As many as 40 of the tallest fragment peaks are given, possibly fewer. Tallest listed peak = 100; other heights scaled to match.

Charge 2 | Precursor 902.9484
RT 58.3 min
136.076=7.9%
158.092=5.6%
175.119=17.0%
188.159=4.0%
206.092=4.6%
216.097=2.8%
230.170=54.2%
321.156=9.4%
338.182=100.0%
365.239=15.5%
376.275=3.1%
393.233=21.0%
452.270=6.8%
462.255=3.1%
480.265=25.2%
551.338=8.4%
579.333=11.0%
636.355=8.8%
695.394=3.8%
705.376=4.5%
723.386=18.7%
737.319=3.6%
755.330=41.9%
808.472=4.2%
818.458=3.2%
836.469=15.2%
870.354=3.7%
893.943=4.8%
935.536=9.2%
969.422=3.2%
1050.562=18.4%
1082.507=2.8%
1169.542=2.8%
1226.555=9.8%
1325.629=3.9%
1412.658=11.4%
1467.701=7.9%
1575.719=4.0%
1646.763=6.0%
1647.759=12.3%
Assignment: (tmt)-YSVGSLVDSQSDYR
Confidence: near certain
Modified residues: a TMT 6/10/11-plex tag on the N-terminus
Chemical formula: C75[13C]4H122N19[15N]O28
Calculated monoisotopic mass: 1803.8842 Da
Mass error: -1.1 ppm
Cleavages seen: 10 of 13
Observed mass: 1803.882 Da
Residues the ladder does not order: S9-D12
What each peak is:
y1: 175.12
y2: 338.18
y6: 755.33
y7: 870.35
y8: 969.42
y9: 1082.51
y10: 1169.54
y11: 1226.56
y12: 1325.63
y13: 1412.66
b1: 393.23
b2: 480.27
b3: 579.33
b4: 636.36
b5: 723.39
b6: 836.47
b7: 935.54
b8: 1050.56
b12: 1467.70
y1-NH3: 158.09
y2-NH3: 321.16
y6-H2O: 737.32
b2-H2O: 462.26
b5-H2O: 705.38
b6-H2O: 818.46
a1: 365.24
a2: 452.27
a3: 551.34
a5: 695.39
a6: 808.47
precursor-H2O++: 893.94
SQ internal: 216.10
immonium Y: 136.08
tag ion: 230.17

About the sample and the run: Organisms in this study: Homo sapiens and Mus musculus. The sample: method: TMT isobaric labelling, high pH reversed-phase fractionation, nanoLC-MS/MS DDA; fraction: fraction 10. Proteins were subjected to digestion with trypsin. Dissociation method: HCD.